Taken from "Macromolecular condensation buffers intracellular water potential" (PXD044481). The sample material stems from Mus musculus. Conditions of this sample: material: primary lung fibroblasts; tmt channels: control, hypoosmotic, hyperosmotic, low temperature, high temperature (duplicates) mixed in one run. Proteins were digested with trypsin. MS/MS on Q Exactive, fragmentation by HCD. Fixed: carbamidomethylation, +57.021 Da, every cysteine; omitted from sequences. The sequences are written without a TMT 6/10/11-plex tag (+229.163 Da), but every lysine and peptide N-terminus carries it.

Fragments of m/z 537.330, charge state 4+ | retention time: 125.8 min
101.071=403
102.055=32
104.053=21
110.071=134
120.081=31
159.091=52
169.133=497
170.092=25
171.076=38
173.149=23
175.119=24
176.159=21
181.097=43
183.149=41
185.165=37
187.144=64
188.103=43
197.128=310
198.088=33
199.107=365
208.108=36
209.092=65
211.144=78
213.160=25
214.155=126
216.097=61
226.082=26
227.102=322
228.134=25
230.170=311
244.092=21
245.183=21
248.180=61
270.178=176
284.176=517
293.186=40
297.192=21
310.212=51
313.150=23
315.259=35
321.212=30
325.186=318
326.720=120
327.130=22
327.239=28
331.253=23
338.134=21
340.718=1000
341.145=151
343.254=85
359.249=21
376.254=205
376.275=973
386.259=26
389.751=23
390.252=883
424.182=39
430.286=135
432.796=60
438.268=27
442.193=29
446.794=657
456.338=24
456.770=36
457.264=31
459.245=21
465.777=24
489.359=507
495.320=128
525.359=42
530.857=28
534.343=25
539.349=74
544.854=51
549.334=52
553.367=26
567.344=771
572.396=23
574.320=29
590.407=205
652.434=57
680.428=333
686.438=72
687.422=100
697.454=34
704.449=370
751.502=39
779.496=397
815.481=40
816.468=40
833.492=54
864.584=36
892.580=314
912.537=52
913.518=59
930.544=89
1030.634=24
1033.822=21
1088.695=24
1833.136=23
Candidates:
- ISHLVLPVQPENTLK (confident)
Elemental formula: C93[13C]8H170N22[15N]2O26
Theoretical neutral mass: 2145.2927 Da
Explained intensity: 87%
Bonds covered: 14 of 14
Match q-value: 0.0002
Taxon: Mus musculus
Residues whose order the peaks leave open: none
Fragment matches: 376.275 y1 +K, 489.359 y2 +L, 245.183 y2^2, 590.407 y3 +T, 704.449 y4 +N, 833.492 y5 +E, 930.544 y6 +P, 465.777 y6^2, 343.254 b1 +I, 430.286 b2 +S, 567.344 b3 +H, 284.176 b3^2, 680.428 b4 +L, 340.718 b4^2, 779.496 b5 +V, 390.252 b5^2, 892.580 b6 +L, 446.794 b6^2, 495.320 b7^2 +P, 1088.695 b8 +V, 544.854 b8^2, 359.249 y1-NH3, 572.396 y3-H2O, 686.438 y4-H2O, 687.422 y4-NH3, 815.481 y5-H2O, 816.468 y5-NH3, 912.537 y6-H2O, 913.518 y6-NH3, 456.770 y6-H2O^2, 457.264 y6-NH3^2, 549.334 b3-H2O, 315.259 a1, 539.349 a3, 652.434 a4, 751.502 a5, 864.584 a6, 169.133 PV-CO internal, 183.149 LP-CO internal, 185.165 LV-CO internal, 188.103 NT-CO internal, 197.128 PV internal, 198.088 NT-H2O internal, 199.107 PE-CO internal, 209.092 PE-H2O internal, 211.144 LP internal, 213.160 LV internal, 216.097 NT internal, 226.082 EN-H2O internal, 227.102 PE internal, 228.134 VQ internal, 244.092 EN internal, 310.212 VLP internal, 325.186 PVQ internal, 341.145 PEN internal, 438.268 LPVQ internal, 442.193 PENT internal, 101.071 imm(Q), 102.055 imm(E), 110.071 imm(H), 230.170 tag ion